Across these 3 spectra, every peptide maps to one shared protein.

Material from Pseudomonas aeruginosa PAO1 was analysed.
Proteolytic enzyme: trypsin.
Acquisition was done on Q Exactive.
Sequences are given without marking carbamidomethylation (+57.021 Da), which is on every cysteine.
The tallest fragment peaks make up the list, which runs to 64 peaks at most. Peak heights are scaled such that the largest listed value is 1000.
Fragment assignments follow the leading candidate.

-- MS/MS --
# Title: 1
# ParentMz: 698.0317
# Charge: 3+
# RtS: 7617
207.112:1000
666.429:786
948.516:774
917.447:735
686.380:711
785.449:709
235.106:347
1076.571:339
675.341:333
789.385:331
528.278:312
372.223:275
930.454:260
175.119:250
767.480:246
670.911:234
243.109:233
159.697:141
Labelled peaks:
243.109  int. NQ
372.223  y4
528.278  b4
675.341  b5
686.380  y7
785.449  y8
789.385  b6
917.447  b7
948.516  y9
1076.571  y10
Candidate peptides:
- EREIFNQVQYVVQSGPAK (firm)

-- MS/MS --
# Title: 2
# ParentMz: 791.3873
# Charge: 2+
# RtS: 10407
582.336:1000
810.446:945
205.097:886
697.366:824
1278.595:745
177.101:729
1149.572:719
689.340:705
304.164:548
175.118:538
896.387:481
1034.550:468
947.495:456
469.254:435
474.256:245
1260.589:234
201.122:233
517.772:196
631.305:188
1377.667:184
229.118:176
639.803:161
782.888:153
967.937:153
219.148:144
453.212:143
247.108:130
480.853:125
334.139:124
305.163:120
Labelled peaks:
175.118  y1
177.101  a2
201.122  int. VE-28
205.097  b2
229.118  int. VE
304.164  b3
305.163  y2-17
469.254  y3
474.256  y7^2
517.772  y8^2
582.336  y4
639.803  y10^2
689.340  y11^2
697.366  y5
810.446  y6
947.495  y7
1034.550  y8
1149.572  y9
1260.589  b11
1278.595  y10
1377.667  y11
Candidate peptides:
- GFVEDSHLDLFFR (firm)

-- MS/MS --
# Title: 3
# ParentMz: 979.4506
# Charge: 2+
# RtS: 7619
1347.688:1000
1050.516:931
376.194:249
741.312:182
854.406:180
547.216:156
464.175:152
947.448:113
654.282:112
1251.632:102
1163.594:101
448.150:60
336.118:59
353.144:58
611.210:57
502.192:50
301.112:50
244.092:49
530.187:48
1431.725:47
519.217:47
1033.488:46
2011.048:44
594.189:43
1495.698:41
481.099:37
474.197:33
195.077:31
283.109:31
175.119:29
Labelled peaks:
175.119  y1
244.092  int. DQ
301.112  int. GDQ
336.118  b3
376.194  y3
448.150  int. GDQM(ox)
464.175  b4
474.197  y4-17
547.216  b5-64
594.189  b5-17
611.210  b5
654.282  y5
741.312  y6
854.406  y7
947.448  precursor-64^2
1033.488  y9-17
1050.516  y9
1163.594  y10
1347.688  y12
Candidate peptides:
- YGDQM(ox)PSLPVLSYDNSR (firm)

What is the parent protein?
Probable outer membrane protein (PA2760, Q9I083).

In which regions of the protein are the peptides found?
GFVEDSHLDLFFR (29-41), YGDQMPSLPVLSYDNSR (135-151), EREIFNQVQYVVQSGPAK (370-387).

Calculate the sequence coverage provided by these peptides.
48 out of 425 residues (11%).